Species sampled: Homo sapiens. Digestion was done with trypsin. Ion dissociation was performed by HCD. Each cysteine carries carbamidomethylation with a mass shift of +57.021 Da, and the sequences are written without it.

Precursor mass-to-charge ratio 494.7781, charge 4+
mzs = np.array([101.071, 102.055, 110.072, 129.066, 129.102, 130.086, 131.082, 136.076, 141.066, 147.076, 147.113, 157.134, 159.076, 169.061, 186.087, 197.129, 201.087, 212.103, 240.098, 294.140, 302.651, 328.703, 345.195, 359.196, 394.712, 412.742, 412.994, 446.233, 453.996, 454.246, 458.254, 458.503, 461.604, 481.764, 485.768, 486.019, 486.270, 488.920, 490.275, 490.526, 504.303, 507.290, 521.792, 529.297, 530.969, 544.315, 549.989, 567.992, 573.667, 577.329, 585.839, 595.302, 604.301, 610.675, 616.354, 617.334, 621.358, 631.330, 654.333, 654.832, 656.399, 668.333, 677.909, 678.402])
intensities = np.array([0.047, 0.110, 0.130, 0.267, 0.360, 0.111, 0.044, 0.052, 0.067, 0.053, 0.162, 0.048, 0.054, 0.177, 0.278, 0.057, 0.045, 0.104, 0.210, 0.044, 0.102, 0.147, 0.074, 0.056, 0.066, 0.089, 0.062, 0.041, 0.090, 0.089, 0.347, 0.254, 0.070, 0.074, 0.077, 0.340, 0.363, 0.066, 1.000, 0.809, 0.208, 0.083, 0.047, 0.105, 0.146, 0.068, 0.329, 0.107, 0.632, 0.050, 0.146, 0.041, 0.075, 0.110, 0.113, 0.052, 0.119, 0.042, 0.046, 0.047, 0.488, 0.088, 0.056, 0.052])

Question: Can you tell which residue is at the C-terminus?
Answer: Lysine [K].

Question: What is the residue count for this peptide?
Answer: 17 residues long.

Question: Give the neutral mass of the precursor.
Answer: Mass (neutral) 1975.083 Da, computed as (m/z − 1.00728) × 4.

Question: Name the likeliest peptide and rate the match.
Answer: {"EQAHRIALNLREQGRGK": "99%"}

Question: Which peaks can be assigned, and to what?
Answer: 101.07 -> Q immonium; 102.06 -> a1; 110.07 -> H immonium; 129.10 -> y1-H2O; 130.09 -> y1-NH3; 147.11 -> y1; 186.09 -> int QG; 240.10 -> b2-H2O; 302.65 -> b5-H2O²⁺; 359.20 -> b6-H2O²⁺; 394.71 -> b7-H2O²⁺; 412.74 -> y14⁴⁺; 412.99 -> y14⁴⁺ isotope; 490.28 -> parent-H2O⁴⁺; 490.53 -> parent-NH3⁴⁺; 504.30 -> y13³⁺; 529.30 -> y9²⁺; 549.99 -> y14³⁺; 573.67 -> y15³⁺; 577.33 -> y10-NH3²⁺; 585.84 -> y10²⁺; 604.30 -> b5-H2O; 616.35 -> y16³⁺; 621.36 -> y11²⁺